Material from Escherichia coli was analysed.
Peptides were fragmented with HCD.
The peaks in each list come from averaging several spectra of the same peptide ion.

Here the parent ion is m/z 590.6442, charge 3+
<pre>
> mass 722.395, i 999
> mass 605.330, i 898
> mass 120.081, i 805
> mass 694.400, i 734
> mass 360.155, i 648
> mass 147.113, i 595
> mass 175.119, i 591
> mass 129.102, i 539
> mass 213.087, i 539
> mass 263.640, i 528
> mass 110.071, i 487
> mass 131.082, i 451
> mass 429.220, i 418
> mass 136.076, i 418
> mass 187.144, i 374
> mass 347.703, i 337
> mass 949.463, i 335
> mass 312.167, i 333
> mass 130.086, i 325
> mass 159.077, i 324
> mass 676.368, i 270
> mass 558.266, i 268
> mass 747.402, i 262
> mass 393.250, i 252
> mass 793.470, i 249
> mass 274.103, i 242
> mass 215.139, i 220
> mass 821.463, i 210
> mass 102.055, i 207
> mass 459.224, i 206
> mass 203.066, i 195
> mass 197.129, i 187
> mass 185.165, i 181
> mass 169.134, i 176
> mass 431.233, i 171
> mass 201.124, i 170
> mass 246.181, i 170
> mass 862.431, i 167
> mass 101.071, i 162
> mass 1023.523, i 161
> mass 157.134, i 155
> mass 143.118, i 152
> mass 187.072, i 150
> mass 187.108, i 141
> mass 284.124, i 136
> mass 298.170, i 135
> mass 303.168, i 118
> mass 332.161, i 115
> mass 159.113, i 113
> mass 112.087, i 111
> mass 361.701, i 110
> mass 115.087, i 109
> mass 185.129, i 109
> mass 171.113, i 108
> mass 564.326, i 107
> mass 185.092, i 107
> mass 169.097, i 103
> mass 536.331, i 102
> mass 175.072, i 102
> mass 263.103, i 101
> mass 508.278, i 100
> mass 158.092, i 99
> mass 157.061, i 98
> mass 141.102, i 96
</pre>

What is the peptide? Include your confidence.
SANRPPVVSDAAPDFVK 0.99

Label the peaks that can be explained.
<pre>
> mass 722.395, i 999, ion b7
> mass 605.330, i 898, ion y5
> mass 120.081, i 805, ion Imm-F
> mass 694.400, i 734, ion a7
> mass 360.155, i 648, ion int. PDF
> mass 147.113, i 595, ion y1
> mass 175.119, i 591, ion unassigned
> mass 129.102, i 539, ion y1-H2O
> mass 213.087, i 539, ion int. PD
> mass 263.640, i 528, ion b5^2
> mass 110.071, i 487, ion unassigned
> mass 131.082, i 451, ion a2
> mass 429.220, i 418, ion b4
> mass 136.076, i 418, ion unassigned
> mass 187.144, i 374, ion unassigned
> mass 347.703, i 337, ion unassigned
> mass 949.463, i 335, ion y9
> mass 312.167, i 333, ion b6^2
> mass 130.086, i 325, ion y1-NH3
> mass 159.077, i 324, ion b2
> mass 676.368, i 270, ion y6
> mass 558.266, i 268, ion unassigned
> mass 747.402, i 262, ion y7
> mass 393.250, i 252, ion y3
> mass 793.470, i 249, ion a8
> mass 274.103, i 242, ion int. SDA
> mass 215.139, i 220, ion unassigned
> mass 821.463, i 210, ion b8
> mass 102.055, i 207, ion unassigned
> mass 459.224, i 206, ion int. PDFV
> mass 203.066, i 195, ion int. SD
> mass 197.129, i 187, ion y3^2
> mass 185.165, i 181, ion unassigned
> mass 169.134, i 176, ion unassigned
> mass 431.233, i 171, ion unassigned
> mass 201.124, i 170, ion unassigned
> mass 246.181, i 170, ion y2
> mass 862.431, i 167, ion y8
> mass 101.071, i 162, ion unassigned
> mass 1023.523, i 161, ion b10
> mass 157.134, i 155, ion unassigned
> mass 143.118, i 152, ion unassigned
> mass 187.072, i 150, ion int. DA
> mass 187.108, i 141, ion int. VS
> mass 284.124, i 136, ion int. APD
> mass 298.170, i 135, ion unassigned
> mass 303.168, i 118, ion y5^2
> mass 332.161, i 115, ion unassigned
> mass 159.113, i 113, ion int. VS-CO
> mass 112.087, i 111, ion Imm-R-NH3
> mass 361.701, i 110, ion b7^2
> mass 115.087, i 109, ion unassigned
> mass 185.129, i 109, ion unassigned
> mass 171.113, i 108, ion unassigned
> mass 564.326, i 107, ion unassigned
> mass 185.092, i 107, ion int. PD-CO
> mass 169.097, i 103, ion int. AP
> mass 536.331, i 102, ion unassigned
> mass 175.072, i 102, ion int. SD-CO
> mass 263.103, i 101, ion int. DF
> mass 508.278, i 100, ion y4
> mass 158.092, i 99, ion unassigned
> mass 157.061, i 98, ion unassigned
> mass 141.102, i 96, ion int. AP-CO
</pre>

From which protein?
Probable pyruvate-flavodoxin oxidoreductase (ydbK, P52647), residues 624 to 640.